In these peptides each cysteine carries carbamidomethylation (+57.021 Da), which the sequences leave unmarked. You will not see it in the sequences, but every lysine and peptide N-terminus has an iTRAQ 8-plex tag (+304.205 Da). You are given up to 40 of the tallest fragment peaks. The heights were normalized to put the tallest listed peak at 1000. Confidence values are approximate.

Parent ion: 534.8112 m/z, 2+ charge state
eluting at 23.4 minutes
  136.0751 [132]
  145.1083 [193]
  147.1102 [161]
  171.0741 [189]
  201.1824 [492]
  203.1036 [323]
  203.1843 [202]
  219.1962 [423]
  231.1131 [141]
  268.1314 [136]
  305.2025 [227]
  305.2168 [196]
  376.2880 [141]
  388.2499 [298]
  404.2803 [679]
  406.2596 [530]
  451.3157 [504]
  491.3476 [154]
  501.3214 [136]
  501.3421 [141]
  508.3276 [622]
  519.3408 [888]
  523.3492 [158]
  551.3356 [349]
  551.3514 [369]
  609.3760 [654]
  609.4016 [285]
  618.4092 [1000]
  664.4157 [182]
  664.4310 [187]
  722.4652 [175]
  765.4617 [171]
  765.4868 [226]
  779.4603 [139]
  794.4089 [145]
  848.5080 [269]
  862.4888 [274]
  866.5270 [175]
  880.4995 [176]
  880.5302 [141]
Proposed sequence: TIVFTSP 99%
Calculated monoisotopic mass: 1067.6170 Da
Measured neutral mass: 1067.608 Da
Peak labels:
- y2, 203.1036
- b1, 406.2596
- b2, 519.3408
- b3, 618.4092
- b4, 765.4868
- b5, 866.5270
- b2-18, 501.3421
- b5-18, 848.5080
- a2, 491.3476

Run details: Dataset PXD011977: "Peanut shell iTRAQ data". This sample is of Arachis hypogaea origin. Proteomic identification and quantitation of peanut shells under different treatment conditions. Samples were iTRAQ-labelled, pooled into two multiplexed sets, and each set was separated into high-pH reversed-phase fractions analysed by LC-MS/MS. Experimental condition: run type: fraction series; material: shell; extract: high-pH reversed-phase peptide fraction; itraq channels: mixed treatment conditions. The peptides result from digestion with trypsin. These spectra were measured on TripleTOF 5600.